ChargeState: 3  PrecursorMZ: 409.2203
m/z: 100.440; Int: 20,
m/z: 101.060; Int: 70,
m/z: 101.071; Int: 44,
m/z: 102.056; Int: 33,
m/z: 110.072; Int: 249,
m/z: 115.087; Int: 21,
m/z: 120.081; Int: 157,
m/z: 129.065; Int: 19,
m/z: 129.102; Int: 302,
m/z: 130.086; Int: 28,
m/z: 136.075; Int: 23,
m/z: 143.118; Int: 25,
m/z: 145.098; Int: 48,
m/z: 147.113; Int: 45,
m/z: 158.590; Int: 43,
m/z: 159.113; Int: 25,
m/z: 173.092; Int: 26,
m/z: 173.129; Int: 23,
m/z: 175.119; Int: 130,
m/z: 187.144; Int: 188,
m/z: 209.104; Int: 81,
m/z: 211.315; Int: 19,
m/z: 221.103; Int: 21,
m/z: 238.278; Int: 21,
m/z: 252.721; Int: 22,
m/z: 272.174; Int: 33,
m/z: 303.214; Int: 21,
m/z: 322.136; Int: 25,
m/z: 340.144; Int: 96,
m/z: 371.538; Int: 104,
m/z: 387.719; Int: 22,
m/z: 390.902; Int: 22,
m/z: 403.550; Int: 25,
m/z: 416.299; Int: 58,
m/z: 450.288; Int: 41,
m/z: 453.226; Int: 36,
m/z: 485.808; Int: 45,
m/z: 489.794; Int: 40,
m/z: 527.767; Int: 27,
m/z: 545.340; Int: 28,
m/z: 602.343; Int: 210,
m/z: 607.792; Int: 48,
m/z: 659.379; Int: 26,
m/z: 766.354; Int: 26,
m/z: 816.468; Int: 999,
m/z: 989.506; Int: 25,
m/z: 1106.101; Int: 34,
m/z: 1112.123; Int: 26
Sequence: HAMLNNELRK, secure
Chemical formula: C51H88N18O15S; Precursor error: -0.5 ppm; Intensity explained: 28%; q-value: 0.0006; Protein match: Clamp-binding protein CrfC (crfC, P0DM85); Position in protein: 55-64; Species: Escherichia coli; Order not fixed by the main ion series: H1-A2
Matched peaks:
* 102.056 = immonium E
* 110.072 = immonium H
* 129.102 = y1-H2O
* 130.086 = y1-NH3
* 147.113 = y1
* 209.104 = b2
* 303.214 = y2
* 322.136 = b3-H2O
* 340.144 = b3
* 403.550 = precursor-NH3+++
* 416.299 = y3
* 453.226 = b4
* 545.340 = y4
* 659.379 = y5

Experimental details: The sample material stems from Escherichia coli. Recorded for this sample: strain: chi1488 (minicell-producing); material: minicells (cell poles); extract: anti-GFP pull-down of MS2-GFP-bound RNA, on-bead tryptic digest. Protein cleavage by trypsin. The instrument in this experiment was Q Exactive Plus. Processing: isotope clusters collapsed and converted to charge 1; other peaks left as measured.